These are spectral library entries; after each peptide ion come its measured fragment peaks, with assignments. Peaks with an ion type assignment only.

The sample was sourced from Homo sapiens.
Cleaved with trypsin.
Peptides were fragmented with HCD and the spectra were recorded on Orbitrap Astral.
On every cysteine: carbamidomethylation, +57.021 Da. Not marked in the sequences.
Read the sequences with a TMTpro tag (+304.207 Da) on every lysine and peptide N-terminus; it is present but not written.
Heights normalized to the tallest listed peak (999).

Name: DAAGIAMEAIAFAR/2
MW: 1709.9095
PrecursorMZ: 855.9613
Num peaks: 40
112.086 99 R-NH3 immonium
120.081 172 F immonium
158.093 95 y1-NH3+
175.119 638 y1+
201.086 58 internal EA
203.084 66 internal AM
219.114 68 internal AF
229.128 108 y2-NH3+
246.157 108 y2+
261.091 114 internal ME
305.213 78 intact tag
313.188 68 internal AAGI
332.128 110 internal AME
376.197 79 y3-NH3+
385.207 70 internal EAIA
393.225 77 y3+
403.163 84 internal AMEA
420.243 402 b1+
447.241 55 y4-NH3+
464.263 70 y4+
491.279 240 b2+
562.317 109 b3+
619.338 219 b4+
648.381 306 y6+
704.422 70 a5+
732.419 272 b5+
803.458 514 b6+
846.951 80 precursor-H2O++
908.475 133 y8+
934.502 61 b7+
961.488 80 y9-H2O+
979.501 105 y9+
1063.538 118 b8+
1092.592 141 y10+
1134.581 70 b9+
1149.606 191 y11+
1220.647 139 y12+
1247.677 61 b10+
1273.680 88 y13-H2O+
1291.682 999 y13+
Estimated probability: 0.99

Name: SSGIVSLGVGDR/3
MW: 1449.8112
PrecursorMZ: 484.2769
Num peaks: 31
112.087 43 R-NH3 immonium
157.097 21 internal GV
158.093 87 y1-NH3+
169.097 74 internal VS-H2O
173.056 19 internal GD
173.129 118 internal SL-CO
175.119 328 y1+
187.106 34 internal VS
201.124 24 internal SL
273.122 30 y2-NH3+
305.213 64 intact tag
330.139 103 y3-NH3+
347.169 83 y3+
392.244 32 b1+
429.208 21 y4-NH3+
446.235 85 y4+
479.282 107 b2+
486.229 96 y5-NH3+
503.256 999 y5+
518.287 47 b3-H2O+
536.300 659 b3+
616.341 117 y6+
621.389 235 a4+
649.381 642 b4+
685.359 34 y7-H2O+
703.369 277 y7+
748.455 173 b5+
784.441 30 y8-H2O+
802.440 54 y8+
817.474 191 b6-H2O+
835.480 141 b6+
Estimated probability: 0.99

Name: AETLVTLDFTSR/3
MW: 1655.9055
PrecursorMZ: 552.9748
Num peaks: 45
120.080 264 F immonium
157.109 32 y1-H2O+
158.093 62 y1-NH3+
175.119 273 y1+
183.113 82 internal VT-H2O
187.144 333 internal TL-CO
189.087 34 internal TS
197.128 35 internal TL-H2O
201.123 72 internal VT
215.139 34 internal TL
229.117 45 internal LD
231.115 30 internal FT-H2O
235.108 49 internal DF-CO
245.123 48 y2-NH3+
249.121 30 internal FT
262.151 37 y2+
263.102 62 internal DF
305.212 44 intact tag
330.166 114 internal TLD
345.186 47 y3-H2O+
346.175 71 y3-NH3+
363.198 48 y3+
376.251 143 b1+
492.254 60 y4-H2O+
493.242 44 y4-NH3+
505.294 438 b2+
510.267 706 y4+
578.349 74 a3+
588.331 473 b3-H2O+
606.340 999 b3+
607.285 41 y5-H2O+
608.268 60 y5-NH3+
625.293 741 y5+
691.433 179 a4+
701.416 162 b4-H2O+
719.425 914 b4+
738.377 358 y6+
818.496 119 b5+
821.417 32 y7-H2O+
839.427 577 y7+
891.552 29 a6+
901.530 138 b6-H2O+
919.543 63 b6+
938.499 178 y8+
1147.645 36 b8+
Estimated probability: 0.99

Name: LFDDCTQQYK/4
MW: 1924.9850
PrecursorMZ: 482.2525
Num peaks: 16
120.080 797 F immonium
136.075 487 Y immonium
305.213 155 intact tag
307.701 125 y2++
378.129 161 internal FDD
390.305 112 a1+
418.299 999 b1+
451.323 724 y1+
521.238 93 internal TQQY
565.363 183 b2+
680.395 161 b3+
724.433 99 y3-H2O+
795.416 250 b4+
853.468 213 y4-NH3+
870.502 64 y4+
955.448 65 b5+
Estimated probability: 0.99

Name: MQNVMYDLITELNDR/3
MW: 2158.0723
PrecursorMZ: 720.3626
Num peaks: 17
136.075 408 Y immonium
175.119 210 y1+
387.159 148 y3-NH3+
408.263 133 a1+
410.141 352 internal MYD
436.255 412 b1+
564.319 394 b2+
678.356 781 b3+
747.361 657 y6+
749.433 173 a4+
777.421 999 b4+
860.442 270 y7+
908.463 225 b5+
973.543 203 y8+
1186.552 341 b7+
1251.626 187 y10+
1382.652 352 y11+
Estimated probability: 0.99